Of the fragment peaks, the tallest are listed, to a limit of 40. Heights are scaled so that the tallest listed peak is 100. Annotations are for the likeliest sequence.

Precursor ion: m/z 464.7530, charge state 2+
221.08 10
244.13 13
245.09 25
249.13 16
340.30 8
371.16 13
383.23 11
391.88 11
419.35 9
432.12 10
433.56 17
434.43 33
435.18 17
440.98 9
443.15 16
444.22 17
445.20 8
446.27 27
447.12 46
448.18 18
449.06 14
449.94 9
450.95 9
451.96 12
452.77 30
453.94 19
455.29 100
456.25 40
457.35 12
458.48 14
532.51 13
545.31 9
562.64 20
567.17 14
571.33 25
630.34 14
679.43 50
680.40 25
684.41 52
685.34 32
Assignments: 684.41 = y6, 245.09 = b2, 571.33 = y5, 244.13 = y2
Proposed sequence: DELDVIPK
Probability correct: 98%
Formula: C41H69N9O15; Theoretical neutral mass: 927.4913 Da; Precursor mass error: +0.1 ppm; Matched intensity: 14%; Cleavages seen: 3 of 7; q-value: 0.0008; Source protein: 30S ribosomal protein S3, chloroplastic (KP509_06G062500, A0A8T2ULF4); Position in protein: 216-223; Taxon: Ceratopteris richardii; Neutral mass: 927.491 Da; Order not fixed by the main ion series: D1-E2, D4-I6, P7-K8

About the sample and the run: This one is from Ceratopteris richardii. Recorded for this sample: run type: fraction series; material: frond extract; extract: native extract, size exclusion chromatography. Proteins were cut into peptides with trypsin. The data come from Orbitrap Fusion. Fragments were measured at unit resolution, so match them within 0.5 m/z.